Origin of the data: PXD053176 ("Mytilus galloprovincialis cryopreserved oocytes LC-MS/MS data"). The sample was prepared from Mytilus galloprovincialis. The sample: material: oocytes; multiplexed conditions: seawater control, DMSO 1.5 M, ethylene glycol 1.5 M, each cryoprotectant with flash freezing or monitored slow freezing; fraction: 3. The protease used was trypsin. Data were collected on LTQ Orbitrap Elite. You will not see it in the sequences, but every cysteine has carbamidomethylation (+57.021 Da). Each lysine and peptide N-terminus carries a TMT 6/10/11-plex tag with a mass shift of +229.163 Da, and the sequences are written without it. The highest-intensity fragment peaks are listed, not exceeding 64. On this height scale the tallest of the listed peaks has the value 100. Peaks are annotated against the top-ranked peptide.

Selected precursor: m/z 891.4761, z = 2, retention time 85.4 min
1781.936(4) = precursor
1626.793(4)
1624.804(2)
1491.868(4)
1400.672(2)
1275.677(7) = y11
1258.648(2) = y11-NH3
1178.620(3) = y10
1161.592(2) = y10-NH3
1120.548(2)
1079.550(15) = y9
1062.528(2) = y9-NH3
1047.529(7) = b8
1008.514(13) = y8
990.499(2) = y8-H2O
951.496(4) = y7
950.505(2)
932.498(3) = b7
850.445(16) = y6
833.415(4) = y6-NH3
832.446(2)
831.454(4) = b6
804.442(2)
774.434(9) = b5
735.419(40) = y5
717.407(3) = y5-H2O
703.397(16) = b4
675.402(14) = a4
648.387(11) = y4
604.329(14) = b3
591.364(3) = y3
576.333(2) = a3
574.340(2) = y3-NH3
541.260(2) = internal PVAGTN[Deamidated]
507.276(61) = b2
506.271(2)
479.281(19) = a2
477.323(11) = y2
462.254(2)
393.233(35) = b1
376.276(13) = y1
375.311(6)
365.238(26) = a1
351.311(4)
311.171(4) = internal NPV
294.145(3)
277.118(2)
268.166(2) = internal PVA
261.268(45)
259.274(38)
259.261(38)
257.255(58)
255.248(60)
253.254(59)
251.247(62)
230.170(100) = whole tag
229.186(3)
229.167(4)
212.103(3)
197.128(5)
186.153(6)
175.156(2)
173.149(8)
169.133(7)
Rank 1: YNPVAGTN[Deamidated]SGNTK, 99%
Monoisotopic mass: 1780.9361 Da
Cleavages seen: 12 of 12
Observed mass: 1780.938 Da
Residues whose order the peaks leave open: none